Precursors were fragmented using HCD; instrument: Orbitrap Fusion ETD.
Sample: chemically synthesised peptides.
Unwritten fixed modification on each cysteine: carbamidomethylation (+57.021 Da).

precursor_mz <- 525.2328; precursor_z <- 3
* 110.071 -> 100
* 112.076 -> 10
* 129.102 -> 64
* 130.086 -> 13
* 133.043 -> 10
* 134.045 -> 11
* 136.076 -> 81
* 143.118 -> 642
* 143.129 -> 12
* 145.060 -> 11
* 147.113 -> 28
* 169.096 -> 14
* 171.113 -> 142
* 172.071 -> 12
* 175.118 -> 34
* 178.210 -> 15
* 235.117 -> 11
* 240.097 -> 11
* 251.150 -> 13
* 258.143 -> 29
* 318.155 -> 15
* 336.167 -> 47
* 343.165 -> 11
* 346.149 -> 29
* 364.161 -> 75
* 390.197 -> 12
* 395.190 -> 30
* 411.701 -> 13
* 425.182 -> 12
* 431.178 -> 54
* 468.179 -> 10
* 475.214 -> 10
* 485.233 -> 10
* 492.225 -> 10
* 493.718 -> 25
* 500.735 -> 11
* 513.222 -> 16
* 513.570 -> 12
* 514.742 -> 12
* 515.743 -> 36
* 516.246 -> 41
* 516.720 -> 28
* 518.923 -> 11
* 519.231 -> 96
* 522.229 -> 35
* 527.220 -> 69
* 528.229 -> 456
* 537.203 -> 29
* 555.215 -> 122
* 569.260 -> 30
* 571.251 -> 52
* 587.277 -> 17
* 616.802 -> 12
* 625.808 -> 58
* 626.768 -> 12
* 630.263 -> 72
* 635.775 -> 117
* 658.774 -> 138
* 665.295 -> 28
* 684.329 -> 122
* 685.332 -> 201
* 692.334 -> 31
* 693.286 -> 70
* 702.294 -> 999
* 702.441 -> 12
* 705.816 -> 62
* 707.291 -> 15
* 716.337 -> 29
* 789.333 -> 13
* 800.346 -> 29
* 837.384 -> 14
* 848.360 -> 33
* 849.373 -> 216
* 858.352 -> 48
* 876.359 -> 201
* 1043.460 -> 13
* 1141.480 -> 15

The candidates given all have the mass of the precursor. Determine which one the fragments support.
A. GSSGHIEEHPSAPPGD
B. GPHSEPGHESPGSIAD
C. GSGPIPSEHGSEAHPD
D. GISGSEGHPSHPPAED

GISGSEGHPSHPPAED, candidate D.

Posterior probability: 99%
Matched peaks:
702.294: y14++
143.118: a2
528.229: y5
849.373: y8
171.113: b2
658.774: y13++
110.071: immonium H
519.231: precursor-H2O+++
630.263: y12++
693.286: y14-H2O++
431.178: y4
522.229: y10++
395.190: int. PPAE
258.143: b3
665.295: y6
493.718: y9++
513.222: b6-H2O
169.096: int. PA
1043.460: y10
425.182: y8++
134.045: y1
235.117: int. HP
145.060: int. SG